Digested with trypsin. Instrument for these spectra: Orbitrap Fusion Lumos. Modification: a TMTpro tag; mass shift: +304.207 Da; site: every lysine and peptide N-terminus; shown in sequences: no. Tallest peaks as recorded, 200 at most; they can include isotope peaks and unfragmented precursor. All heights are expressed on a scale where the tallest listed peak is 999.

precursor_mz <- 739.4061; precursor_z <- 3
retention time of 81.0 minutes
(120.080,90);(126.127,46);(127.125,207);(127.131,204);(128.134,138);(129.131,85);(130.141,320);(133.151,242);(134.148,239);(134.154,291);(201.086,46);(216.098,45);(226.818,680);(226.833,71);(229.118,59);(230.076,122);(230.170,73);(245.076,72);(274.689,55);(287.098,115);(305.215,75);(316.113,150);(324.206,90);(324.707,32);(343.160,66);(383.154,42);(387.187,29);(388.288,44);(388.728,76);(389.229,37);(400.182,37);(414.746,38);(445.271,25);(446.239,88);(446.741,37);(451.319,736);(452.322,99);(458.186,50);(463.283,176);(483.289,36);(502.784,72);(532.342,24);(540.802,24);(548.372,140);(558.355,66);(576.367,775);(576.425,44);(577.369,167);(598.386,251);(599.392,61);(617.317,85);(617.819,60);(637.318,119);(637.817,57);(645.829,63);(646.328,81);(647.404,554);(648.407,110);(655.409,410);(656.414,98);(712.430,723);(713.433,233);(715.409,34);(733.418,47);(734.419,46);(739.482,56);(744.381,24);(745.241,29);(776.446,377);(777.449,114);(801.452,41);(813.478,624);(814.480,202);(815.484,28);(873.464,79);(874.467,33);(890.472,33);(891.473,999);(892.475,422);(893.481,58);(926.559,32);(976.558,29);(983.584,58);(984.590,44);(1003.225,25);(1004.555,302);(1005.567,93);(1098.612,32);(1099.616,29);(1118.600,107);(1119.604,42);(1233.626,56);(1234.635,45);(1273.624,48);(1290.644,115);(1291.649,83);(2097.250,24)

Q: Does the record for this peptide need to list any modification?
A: No, nothing to report.

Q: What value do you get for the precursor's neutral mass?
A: Using (m/z − 1.00728) × 3, the mass is 2215.196 Da.

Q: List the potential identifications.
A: GTIAEDLNDGLTGGFK [99%]

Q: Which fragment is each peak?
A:
891.473  b6
576.367  b3
451.319  y1
712.430  y4
813.478  y5
647.404  b4
892.475  b6 iso1
655.409  y3
776.446  b5
130.141  tag reporter
1004.555  b7
134.154  tag reporter
598.386  y2
133.151  tag reporter
134.148  tag reporter
713.433  y4 iso1
127.125  tag reporter
127.131  tag reporter
814.480  y5 iso1
463.283  b2
577.369  b3 iso1
316.113  internal AED
548.372  a3
128.134  tag reporter
230.076  internal ND
1290.644  b10
287.098  internal NDG
777.449  b5 iso1
648.407  b4 iso1
1118.600  b8
452.322  y1 iso1
656.414  y3 iso1
1005.567  b7 iso1
120.080  imm. F
129.131  tag reporter
1291.649  b10 iso1
873.464  b6-H2O
305.215  tag ion
245.076  internal ED
558.355  b3-H2O
343.160  internal DLN
599.392  y2 iso1
229.118  internal DL
893.481  b6 iso2
983.584  y7
1233.626  b9
458.186  internal DLND
1273.624  b10-NH3
201.086  internal AE
126.127  tag reporter
216.098  internal TGG
1234.635  b9 iso1
984.590  y7 iso1
1119.604  b8 iso1
400.182  internal LNDG
483.289  y7-H2O++
874.467  b6-H2O iso1
1098.612  y8
926.559  y6
976.558  a7
387.187  internal DGLT
1099.616  y8 iso1
815.484  y5 iso2
445.271  b2-H2O
540.802  y8-H2O++

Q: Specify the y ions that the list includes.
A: y1, y2, y3, y4, y5, y6, y7 and y8.

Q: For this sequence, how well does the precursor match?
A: The computed m/z is 739.4067; the error is therefore -0.8 ppm.

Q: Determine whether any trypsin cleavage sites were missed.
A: There are none.

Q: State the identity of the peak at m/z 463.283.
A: The peak at m/z 463.283 is assigned to b2, which represents the first 2 residues (GT), charge 1+.